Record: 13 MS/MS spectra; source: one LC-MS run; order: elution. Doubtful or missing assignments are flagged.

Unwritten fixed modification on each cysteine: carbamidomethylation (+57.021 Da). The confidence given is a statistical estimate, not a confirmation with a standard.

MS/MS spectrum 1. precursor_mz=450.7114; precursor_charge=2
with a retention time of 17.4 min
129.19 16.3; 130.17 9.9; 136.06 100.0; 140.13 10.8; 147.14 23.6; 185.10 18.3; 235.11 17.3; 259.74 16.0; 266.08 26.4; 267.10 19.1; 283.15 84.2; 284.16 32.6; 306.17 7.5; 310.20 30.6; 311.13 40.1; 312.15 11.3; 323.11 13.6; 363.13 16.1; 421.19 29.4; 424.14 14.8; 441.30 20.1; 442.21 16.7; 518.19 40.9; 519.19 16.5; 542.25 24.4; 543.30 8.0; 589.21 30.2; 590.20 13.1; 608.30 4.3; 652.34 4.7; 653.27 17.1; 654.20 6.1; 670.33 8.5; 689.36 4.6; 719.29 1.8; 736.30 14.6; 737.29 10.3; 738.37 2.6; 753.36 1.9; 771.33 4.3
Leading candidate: ETQTMYK
ID confidence: very high
Molecular formula: C38H61N9O14S
Explained intensity: 37%
What each peak is:
129.19  y1-H2O
136.06  Imm-Y
147.14  y1
310.20  y2
424.14  y3-NH3
441.30  y3
542.25  y4
543.30  y4 M+1
652.34  y5-H2O
653.27  y5-NH3
654.20  y5-NH3 M+1
670.33  y5
736.30  b6-H2O
753.36  y6-H2O
771.33  y6

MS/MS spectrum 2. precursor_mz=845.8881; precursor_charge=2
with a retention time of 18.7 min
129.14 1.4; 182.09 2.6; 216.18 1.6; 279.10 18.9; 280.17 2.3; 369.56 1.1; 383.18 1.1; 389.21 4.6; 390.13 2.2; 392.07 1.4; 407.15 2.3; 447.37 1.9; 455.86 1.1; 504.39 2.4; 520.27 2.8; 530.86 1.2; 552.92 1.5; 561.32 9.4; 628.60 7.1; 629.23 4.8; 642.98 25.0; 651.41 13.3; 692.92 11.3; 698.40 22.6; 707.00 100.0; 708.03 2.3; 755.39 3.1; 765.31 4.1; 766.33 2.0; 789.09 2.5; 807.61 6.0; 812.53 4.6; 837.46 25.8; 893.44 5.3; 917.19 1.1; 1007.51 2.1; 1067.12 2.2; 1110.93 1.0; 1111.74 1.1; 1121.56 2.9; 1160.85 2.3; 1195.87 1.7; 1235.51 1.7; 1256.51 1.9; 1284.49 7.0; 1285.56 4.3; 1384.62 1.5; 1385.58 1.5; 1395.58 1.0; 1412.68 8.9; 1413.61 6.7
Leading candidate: unknown

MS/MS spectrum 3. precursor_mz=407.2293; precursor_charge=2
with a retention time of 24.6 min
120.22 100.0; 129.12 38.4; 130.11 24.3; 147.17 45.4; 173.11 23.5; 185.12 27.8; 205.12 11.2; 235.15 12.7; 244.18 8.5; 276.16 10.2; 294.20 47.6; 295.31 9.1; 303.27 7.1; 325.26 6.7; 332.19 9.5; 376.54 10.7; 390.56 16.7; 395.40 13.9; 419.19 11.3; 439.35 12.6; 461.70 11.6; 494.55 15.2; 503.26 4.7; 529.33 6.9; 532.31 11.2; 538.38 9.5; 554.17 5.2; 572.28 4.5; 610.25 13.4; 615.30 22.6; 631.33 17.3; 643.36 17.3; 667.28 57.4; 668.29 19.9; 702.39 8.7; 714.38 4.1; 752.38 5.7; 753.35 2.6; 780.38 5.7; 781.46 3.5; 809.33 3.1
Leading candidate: no reliable match

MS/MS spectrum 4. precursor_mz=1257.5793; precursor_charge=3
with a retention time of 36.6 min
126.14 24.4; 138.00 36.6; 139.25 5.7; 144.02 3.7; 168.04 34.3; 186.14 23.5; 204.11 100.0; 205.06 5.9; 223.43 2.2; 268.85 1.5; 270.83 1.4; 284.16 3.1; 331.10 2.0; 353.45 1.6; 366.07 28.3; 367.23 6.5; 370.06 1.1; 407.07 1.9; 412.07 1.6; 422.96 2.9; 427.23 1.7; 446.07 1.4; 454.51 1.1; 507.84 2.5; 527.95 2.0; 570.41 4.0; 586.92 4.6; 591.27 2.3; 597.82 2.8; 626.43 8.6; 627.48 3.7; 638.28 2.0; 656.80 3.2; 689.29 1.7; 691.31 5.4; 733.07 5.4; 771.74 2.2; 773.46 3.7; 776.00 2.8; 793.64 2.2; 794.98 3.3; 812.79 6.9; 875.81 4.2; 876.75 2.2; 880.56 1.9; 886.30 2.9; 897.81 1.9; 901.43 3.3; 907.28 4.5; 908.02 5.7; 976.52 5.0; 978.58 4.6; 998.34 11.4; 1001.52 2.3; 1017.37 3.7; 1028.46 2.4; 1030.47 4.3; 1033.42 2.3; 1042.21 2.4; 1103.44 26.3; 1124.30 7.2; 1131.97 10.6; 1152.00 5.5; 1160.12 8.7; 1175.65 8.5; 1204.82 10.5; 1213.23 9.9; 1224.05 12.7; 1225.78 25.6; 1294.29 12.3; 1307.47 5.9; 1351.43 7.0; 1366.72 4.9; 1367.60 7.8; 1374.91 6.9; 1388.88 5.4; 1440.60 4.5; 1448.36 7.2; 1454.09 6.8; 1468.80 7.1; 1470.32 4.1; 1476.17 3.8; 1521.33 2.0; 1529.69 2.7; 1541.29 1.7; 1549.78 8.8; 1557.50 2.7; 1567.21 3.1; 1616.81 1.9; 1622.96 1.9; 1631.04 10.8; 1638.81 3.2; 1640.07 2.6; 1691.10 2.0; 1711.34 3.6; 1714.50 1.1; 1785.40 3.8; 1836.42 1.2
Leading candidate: unknown

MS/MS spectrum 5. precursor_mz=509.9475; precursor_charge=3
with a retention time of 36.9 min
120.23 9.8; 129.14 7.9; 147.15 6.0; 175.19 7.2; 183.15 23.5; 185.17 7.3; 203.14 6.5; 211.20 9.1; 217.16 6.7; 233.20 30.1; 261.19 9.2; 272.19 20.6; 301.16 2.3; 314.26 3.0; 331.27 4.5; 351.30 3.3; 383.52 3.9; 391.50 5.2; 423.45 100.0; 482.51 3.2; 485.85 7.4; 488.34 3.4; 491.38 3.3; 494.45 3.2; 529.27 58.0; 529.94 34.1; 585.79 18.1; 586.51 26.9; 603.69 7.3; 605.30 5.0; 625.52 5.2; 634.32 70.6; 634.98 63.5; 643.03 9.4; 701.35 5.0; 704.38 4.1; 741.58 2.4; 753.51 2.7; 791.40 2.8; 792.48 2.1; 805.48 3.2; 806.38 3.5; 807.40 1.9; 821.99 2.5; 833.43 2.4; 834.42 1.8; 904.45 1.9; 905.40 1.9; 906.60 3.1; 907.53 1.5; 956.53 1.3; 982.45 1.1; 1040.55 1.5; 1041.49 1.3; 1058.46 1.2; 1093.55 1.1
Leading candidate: FLPISSTPQPERR
ID confidence: high
Molecular formula: C68H110N20O20
Explained intensity: 50%
What each peak is:
120.23  Imm-F
175.19  y1
233.20  a2
261.19  b2
331.27  y2
423.45  y11+++
485.85  y8++
529.27  y9++
585.79  y10++
634.32  y11++

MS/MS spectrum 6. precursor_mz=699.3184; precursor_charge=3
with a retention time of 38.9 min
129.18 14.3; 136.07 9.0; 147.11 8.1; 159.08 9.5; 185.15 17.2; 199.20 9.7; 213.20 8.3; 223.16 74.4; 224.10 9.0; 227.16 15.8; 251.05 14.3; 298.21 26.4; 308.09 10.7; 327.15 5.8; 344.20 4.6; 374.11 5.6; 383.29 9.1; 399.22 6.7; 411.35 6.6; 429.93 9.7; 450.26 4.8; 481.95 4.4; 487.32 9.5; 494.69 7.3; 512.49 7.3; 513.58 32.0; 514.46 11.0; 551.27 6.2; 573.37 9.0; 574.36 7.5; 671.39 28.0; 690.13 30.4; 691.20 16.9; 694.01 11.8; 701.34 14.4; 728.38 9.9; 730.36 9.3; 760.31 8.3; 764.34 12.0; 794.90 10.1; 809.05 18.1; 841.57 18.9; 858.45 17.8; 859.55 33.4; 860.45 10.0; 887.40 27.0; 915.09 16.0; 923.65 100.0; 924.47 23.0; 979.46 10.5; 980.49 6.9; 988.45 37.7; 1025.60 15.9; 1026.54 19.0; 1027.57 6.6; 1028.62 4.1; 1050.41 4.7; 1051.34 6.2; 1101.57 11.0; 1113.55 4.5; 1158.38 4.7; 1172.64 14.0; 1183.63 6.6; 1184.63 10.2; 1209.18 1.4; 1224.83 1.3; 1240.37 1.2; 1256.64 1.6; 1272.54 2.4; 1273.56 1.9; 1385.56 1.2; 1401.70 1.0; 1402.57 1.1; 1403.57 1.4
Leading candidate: SYGATSQENGGWPNGWEKK
ID confidence: high
Molecular formula: C92H130N26O31
Explained intensity: 40%
What each peak is:
129.18  y1-H2O
136.07  Imm-Y
147.11  y1
159.08  Imm-W
223.16  a2
251.05  b2
308.09  b3
429.93  y7++
551.27  y9++
573.37  y4-NH3 or y15+++
701.34  y12++
809.05  y14++
858.45  y7
859.55  y15++
923.65  y17++
1026.54  y8-H2O
1101.57  y9
1158.38  y10
1272.54  y11
1273.56  y11 M+1
1401.70  y12

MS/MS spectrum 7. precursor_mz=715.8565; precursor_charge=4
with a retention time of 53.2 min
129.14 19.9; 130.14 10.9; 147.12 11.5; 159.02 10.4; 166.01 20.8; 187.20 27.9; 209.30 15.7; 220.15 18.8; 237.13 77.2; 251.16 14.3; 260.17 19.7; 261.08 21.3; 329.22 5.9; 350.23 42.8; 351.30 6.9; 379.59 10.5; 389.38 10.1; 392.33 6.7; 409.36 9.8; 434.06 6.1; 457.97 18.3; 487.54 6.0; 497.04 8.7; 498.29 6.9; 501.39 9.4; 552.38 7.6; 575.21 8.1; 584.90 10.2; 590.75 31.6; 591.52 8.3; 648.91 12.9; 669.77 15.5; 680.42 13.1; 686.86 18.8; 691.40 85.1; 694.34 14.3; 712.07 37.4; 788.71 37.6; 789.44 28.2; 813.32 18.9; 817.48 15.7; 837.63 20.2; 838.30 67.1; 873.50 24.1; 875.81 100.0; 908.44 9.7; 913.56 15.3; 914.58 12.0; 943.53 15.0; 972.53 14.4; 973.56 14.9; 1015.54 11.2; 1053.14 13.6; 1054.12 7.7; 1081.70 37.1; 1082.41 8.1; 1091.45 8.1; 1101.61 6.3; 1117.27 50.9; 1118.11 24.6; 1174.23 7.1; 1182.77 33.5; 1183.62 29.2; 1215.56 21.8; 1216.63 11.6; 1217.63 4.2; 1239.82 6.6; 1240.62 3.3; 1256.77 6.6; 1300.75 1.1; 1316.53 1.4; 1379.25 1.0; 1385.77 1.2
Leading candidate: VHLFMAGGYDDRIPENVEHYKELK
ID confidence: very high
Molecular formula: C129H194N34O38S
Explained intensity: 43%
What each peak is:
129.14  y1-H2O
147.12  y1
237.13  b2
260.17  y2
350.23  b3
351.30  b3 M+1
389.38  y3
409.36  y6++
552.38  y13+++
590.75  y14+++
680.42  y5
788.71  y20+++
813.32  b8
817.48  y6
875.81  y22+++
908.44  b16++
1015.54  y16-H2O++
1053.14  y17++
1081.70  y18++
1091.45  b10
1117.27  y19++
1182.77  y20++
1385.77  y11

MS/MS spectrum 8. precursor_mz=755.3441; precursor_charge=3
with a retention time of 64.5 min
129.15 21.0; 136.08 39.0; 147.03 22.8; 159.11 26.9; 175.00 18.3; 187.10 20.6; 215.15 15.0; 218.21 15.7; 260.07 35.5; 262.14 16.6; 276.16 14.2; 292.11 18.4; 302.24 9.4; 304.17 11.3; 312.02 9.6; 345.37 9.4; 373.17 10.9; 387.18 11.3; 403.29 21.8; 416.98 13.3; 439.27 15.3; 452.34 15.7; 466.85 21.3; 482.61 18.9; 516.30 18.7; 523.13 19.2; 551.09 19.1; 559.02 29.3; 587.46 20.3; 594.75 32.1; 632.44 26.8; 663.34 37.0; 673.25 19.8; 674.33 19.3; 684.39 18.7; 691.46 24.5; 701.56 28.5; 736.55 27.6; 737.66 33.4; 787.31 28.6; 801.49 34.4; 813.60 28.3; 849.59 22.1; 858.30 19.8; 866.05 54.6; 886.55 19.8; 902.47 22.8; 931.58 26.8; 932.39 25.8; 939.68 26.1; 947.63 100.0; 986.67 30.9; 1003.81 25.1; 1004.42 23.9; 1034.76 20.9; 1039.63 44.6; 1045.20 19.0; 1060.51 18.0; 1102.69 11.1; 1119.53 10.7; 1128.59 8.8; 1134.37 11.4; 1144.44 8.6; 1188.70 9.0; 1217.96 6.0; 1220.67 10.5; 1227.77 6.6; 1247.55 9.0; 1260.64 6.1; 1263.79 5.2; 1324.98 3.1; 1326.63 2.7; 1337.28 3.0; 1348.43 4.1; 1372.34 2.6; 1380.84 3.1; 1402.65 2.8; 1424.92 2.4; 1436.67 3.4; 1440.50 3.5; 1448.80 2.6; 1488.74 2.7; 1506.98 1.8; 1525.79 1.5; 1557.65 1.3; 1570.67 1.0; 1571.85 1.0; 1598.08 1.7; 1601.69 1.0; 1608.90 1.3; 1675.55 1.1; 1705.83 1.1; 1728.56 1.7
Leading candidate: no confident match

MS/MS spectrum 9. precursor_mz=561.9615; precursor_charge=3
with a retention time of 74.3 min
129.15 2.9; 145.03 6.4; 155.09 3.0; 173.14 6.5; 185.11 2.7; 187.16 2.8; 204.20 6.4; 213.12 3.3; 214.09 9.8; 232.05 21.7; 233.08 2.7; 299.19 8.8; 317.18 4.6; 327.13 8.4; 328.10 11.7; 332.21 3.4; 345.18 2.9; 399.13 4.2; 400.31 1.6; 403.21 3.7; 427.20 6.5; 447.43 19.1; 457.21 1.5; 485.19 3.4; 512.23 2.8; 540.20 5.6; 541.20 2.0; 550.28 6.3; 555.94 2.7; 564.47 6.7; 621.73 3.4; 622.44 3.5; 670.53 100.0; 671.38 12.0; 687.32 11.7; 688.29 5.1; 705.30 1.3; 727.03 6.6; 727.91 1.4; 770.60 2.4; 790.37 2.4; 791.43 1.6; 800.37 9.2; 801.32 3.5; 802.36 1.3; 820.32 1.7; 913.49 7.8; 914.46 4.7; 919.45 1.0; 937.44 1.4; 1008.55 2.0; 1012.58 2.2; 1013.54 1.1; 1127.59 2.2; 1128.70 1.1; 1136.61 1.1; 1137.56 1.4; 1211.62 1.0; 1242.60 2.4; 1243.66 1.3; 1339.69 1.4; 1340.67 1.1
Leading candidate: not identified

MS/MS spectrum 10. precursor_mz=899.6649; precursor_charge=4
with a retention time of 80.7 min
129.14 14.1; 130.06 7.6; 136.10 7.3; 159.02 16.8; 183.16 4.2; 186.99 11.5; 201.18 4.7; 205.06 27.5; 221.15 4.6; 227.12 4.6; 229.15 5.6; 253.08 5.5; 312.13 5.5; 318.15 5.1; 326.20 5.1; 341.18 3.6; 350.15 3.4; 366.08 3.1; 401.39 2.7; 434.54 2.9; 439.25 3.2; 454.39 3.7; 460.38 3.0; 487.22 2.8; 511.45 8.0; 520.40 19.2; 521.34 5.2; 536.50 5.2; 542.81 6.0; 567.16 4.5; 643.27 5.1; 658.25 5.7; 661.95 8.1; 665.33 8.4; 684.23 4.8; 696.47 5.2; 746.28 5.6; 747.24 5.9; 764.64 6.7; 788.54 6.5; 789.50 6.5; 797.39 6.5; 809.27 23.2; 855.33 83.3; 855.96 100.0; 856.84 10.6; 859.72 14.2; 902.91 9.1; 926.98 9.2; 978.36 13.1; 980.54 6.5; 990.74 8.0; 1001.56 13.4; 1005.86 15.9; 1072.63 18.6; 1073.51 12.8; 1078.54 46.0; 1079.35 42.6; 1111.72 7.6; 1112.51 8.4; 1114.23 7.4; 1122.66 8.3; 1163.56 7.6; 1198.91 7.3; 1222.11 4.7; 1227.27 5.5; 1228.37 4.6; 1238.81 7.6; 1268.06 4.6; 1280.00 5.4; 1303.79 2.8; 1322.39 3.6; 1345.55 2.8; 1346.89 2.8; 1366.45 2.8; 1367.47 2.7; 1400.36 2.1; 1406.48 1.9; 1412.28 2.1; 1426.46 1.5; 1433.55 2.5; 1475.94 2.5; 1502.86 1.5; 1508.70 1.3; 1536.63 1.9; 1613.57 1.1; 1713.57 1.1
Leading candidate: no reliable match

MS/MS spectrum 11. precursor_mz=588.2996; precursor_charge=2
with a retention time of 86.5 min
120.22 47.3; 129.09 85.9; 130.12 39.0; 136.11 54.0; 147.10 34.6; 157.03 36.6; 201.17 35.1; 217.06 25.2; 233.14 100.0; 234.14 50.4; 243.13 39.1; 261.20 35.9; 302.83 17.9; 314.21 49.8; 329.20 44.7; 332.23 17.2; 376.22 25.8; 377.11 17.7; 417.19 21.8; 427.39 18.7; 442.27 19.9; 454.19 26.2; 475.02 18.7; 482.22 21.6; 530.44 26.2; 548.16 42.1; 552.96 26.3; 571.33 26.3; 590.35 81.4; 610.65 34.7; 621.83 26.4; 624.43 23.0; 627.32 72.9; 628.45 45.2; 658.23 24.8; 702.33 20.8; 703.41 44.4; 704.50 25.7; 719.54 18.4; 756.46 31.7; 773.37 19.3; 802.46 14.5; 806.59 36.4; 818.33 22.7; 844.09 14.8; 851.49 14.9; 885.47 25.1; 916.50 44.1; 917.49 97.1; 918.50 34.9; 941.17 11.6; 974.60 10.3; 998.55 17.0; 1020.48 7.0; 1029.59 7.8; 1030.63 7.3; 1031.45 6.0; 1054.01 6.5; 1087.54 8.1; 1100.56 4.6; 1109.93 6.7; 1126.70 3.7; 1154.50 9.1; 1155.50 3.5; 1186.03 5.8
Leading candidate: not identified

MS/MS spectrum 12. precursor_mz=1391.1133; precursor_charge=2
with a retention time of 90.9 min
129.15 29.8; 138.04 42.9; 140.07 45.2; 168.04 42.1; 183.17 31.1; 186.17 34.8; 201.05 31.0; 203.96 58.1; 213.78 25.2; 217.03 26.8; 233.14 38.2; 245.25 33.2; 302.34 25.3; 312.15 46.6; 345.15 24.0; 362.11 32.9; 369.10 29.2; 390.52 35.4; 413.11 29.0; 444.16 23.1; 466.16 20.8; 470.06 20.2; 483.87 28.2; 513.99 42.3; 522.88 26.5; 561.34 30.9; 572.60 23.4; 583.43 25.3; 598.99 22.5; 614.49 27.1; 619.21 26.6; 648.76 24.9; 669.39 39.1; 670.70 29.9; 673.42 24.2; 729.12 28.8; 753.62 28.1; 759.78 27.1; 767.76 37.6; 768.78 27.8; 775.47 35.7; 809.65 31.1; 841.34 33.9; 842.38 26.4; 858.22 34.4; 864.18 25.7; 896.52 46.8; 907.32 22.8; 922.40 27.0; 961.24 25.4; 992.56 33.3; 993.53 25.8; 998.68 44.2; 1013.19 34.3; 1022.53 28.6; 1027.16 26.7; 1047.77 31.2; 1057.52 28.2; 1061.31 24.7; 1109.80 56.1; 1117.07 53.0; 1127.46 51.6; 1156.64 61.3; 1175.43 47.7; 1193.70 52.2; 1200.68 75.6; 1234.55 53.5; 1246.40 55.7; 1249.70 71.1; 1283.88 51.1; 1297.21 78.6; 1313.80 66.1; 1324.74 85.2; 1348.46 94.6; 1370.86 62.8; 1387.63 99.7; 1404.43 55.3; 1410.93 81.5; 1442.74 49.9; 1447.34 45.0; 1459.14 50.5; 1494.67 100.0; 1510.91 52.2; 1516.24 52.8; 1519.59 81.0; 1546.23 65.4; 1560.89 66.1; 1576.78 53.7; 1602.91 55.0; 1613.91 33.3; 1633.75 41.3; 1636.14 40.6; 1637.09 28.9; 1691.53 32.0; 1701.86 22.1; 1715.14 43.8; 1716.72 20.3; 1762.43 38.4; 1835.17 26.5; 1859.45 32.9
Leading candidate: unidentified

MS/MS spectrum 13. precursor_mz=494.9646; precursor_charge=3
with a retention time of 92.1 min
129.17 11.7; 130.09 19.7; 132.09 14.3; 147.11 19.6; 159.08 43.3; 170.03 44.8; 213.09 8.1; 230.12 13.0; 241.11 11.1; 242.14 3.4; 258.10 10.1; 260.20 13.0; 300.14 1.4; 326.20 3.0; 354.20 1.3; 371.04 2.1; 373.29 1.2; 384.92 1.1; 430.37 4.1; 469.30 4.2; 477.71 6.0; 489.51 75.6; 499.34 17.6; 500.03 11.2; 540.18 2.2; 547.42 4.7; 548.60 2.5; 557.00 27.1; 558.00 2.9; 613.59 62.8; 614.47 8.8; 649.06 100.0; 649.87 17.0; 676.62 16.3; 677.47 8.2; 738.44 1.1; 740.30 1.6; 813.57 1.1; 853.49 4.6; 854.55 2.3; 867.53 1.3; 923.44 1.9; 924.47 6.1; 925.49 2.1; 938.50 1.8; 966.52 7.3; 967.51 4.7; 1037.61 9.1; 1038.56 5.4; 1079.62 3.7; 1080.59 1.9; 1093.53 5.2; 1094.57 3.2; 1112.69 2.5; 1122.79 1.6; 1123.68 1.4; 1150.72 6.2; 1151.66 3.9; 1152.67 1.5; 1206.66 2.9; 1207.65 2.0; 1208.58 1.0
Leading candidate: WALDALRNLGLLK
ID confidence: very high
Molecular formula: C69H115N19O17
Explained intensity: 55%
What each peak is:
129.17  y1-H2O
130.09  y1-NH3
147.11  y1
159.08  Imm-W
230.12  a2
241.11  b2-NH3
258.10  b2
260.20  y2
371.04  b3
430.37  y4
499.34  y9++
557.00  y10++
613.59  y11++
649.06  y12++
813.57  y7
1093.53  b10-NH3
1094.57  b10-NH3 M+1
1112.69  y10
1206.66  b11-NH3
1207.65  b11-NH3 M+1

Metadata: organism=Mus musculus. Recorded for this sample: strain: Swiss; material: brain synaptic membrane fraction; time: postnatal day 15; extract: immunoprecipitation, on-bead tryptic digest. enzyme=trypsin. Acquired on Orbitrap Fusion Lumos with HCD. Fragments were measured at unit resolution, so match them within 0.5 m/z.